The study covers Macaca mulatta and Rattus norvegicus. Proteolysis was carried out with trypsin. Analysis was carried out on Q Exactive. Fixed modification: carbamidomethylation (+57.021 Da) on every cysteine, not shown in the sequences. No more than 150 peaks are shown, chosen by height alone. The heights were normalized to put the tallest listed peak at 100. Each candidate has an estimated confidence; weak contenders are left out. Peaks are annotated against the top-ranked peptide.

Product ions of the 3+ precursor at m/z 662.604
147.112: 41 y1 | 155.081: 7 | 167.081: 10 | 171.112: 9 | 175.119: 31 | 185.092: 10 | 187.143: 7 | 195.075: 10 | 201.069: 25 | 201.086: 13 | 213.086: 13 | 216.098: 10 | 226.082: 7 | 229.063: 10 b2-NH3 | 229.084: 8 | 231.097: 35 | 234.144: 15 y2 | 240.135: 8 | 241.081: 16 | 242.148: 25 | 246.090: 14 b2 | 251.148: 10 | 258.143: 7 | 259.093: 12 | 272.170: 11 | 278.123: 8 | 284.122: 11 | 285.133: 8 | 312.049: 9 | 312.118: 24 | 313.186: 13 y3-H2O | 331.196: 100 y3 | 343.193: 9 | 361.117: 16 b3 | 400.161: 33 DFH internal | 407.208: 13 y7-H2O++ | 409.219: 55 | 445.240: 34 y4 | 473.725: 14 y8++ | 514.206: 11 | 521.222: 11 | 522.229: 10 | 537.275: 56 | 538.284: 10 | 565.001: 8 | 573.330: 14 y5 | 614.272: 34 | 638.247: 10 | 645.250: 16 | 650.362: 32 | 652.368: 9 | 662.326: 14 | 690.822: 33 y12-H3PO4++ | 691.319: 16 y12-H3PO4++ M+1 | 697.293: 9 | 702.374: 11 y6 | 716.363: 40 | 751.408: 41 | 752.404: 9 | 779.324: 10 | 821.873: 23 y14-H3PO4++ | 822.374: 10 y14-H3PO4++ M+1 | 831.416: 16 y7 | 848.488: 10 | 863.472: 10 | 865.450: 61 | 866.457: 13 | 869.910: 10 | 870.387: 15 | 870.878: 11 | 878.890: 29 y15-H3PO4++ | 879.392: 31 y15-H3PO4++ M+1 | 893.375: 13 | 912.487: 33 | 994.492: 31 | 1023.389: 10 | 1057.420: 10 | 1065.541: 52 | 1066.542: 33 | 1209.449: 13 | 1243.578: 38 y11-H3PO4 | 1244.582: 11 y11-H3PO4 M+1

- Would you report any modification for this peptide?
  Yes. To report: phosphorylation on S7.

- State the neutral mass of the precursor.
  A neutral mass of 1984.790 Da follows from (m/z − 1.00728) × 3.

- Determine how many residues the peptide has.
  16 residues long.

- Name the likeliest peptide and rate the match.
  * MNDFHIS[Phospho]DDEEKNPSK (confident)

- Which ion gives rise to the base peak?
  m/z 331.196: y3, the last 3 residues (PSK), charge 1+.

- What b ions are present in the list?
  b2 and b3.